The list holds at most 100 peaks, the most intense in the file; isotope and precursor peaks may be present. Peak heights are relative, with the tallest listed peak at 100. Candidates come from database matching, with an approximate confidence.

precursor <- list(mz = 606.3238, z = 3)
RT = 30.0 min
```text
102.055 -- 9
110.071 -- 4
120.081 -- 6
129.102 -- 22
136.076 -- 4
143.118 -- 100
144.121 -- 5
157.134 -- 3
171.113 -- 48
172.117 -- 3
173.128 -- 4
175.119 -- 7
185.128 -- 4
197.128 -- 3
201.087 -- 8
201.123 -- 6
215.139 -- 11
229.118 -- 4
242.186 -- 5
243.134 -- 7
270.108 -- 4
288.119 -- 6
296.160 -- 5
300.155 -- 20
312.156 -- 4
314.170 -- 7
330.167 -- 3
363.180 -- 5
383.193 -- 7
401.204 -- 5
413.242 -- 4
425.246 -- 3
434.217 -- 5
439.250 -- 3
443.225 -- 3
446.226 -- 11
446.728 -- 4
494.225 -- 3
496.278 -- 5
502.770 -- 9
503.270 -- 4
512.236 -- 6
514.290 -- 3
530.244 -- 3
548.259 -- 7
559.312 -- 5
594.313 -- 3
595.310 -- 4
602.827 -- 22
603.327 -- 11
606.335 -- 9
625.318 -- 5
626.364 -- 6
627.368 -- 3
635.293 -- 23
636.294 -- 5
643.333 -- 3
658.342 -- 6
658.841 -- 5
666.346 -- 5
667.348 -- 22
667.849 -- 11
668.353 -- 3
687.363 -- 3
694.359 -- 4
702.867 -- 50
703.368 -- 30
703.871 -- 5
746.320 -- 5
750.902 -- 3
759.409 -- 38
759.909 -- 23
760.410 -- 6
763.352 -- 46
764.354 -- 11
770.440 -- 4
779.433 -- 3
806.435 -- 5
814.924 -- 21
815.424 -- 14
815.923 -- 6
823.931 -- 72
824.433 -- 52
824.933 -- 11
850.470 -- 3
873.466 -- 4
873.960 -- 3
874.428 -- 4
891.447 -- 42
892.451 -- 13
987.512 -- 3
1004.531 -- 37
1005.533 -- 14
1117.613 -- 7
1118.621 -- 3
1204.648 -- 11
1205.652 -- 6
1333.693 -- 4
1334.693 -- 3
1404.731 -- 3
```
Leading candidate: AVELAESILKQSNAGMR
Posterior probability: 0.99
Modifications: none
Monoisotopic mass: 1815.9513 Da
Mass error: -0.9 ppm
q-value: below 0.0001
Taxon: Akkermansia muciniphila
Neutral mass: 1815.950 Da
Matched peaks: a2 = 143.118, y15(2+) = 823.931, y15(2+) isotope = 824.433, y13(2+) = 702.867, b2 = 171.113, y7 = 763.352, y8 = 891.447, y14(2+) = 759.409, y9 = 1004.531, y13(2+) isotope = 703.368, y14(2+) isotope = 759.909, y6 = 635.293, y12(2+) = 667.348, y11(2+) = 602.827, y15-H2O(2+) = 814.924, b3 = 300.155, y15-H2O(2+) isotope = 815.424, y9 isotope = 1005.533, y8 isotope = 892.451, y15(2+) 2nd isotope = 824.933, y11 = 1204.648, y8(2+) = 446.226, int(EL-CO) = 215.139, y12(2+) isotope = 667.849, y7 isotope = 764.354, y11(2+) isotope = 603.327, y9(2+) = 502.770, Imm-E = 102.055, int(AE) = 201.087, y10 = 1117.613, int(ELA) = 314.170, int(EL) = 243.134, y5 = 548.259, y1 = 175.119, y15-H2O(2+) 2nd isotope = 815.923, y14(2+) 2nd isotope = 760.410, int(SI) = 201.123, y12-H2O(2+) = 658.342, int(AES) = 288.119, y11 isotope = 1205.652, y3 = 363.180, y13(2+) 2nd isotope = 703.871, int(LAES) = 401.204, y7-NH3 = 746.320, int(LK) = 242.186, a2 isotope = 144.121, y12-H2O(2+) isotope = 658.841, y4 = 434.217, y6 isotope = 636.294, y10(2+) = 559.312, int(ELA-H2O) = 296.160, int(VE) = 229.118, int(LA) = 185.128, b4 = 413.242, y12 = 1333.693, int(AES-H2O) = 270.108, b6-H2O = 595.310, y16(2+) = 873.466, y13-NH3(2+) = 694.359, int(SI-CO) = 173.128, y8(2+) isotope = 446.728, int(ESI-H2O) = 312.156, y8-NH3 = 874.428, y9(2+) isotope = 503.270, b2 isotope = 172.117, y10 isotope = 1118.621, y14-NH3(2+) = 750.902, y13 = 1404.731, y11-NH3(2+) = 594.313, y9-NH3 = 987.512, y12 isotope = 1334.693, y16(2+) isotope = 873.960, int(LA-CO) = 157.134, y12(2+) 2nd isotope = 668.353, int(ESI) = 330.167

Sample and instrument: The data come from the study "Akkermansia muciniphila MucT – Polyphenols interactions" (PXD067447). Organism: Akkermansia muciniphila ATCC BAA-835. The sample: strain: MucT (ATCC BAA-835); material: cells; medium: basal medium; treatment: vehicle control; time: 21 h. The proteins underwent trypsin digestion. Spectra were acquired by HCD fragmentation; the instrument was Orbitrap Exploris 480.